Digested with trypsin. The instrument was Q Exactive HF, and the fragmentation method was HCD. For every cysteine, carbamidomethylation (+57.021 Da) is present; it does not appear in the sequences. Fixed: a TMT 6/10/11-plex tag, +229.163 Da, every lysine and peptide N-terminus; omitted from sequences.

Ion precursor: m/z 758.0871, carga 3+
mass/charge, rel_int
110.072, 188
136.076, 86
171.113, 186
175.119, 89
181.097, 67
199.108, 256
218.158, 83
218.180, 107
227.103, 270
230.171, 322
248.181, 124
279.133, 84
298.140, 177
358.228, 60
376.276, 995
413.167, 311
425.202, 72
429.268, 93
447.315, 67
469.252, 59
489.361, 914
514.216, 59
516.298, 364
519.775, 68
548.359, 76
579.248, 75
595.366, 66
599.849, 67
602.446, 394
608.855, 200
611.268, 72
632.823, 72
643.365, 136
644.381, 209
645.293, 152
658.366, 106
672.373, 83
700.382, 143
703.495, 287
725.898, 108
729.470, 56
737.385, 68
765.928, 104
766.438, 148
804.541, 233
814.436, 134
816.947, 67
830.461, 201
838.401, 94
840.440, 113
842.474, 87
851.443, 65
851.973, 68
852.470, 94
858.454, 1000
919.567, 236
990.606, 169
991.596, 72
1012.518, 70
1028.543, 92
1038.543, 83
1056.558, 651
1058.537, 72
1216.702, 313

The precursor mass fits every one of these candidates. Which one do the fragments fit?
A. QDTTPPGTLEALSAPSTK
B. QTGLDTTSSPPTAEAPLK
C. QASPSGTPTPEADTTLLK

Answer: C
Ion matches (b and y): 2 for A, 5 for B and 16 for C.

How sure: firm, 99%
Fragment annotation:
y1+ 376.28
y2+ 489.36
y3+ 602.45
y4+ 703.50
y5+ 804.54
y6+ 919.57
y7+ 990.61
y9+ 1216.70
y9++ 608.86
y14++ 830.46
b1+ 358.23
b2+ 429.27
b3+ 516.30
b5+ 700.38
b7+ 858.45
b9+ 1056.56
y9-H2O++ 599.85
b7-H2O+ 840.44
b9-H2O+ 1038.54
TP-CO internal 171.11
TP-H2O internal 181.10
TP internal 199.11
PE internal 227.10
PEA internal 298.14
PEAD internal 413.17
PTPE internal 425.20
PEADT internal 514.22
PTPEAD internal 611.27
tag ion 230.17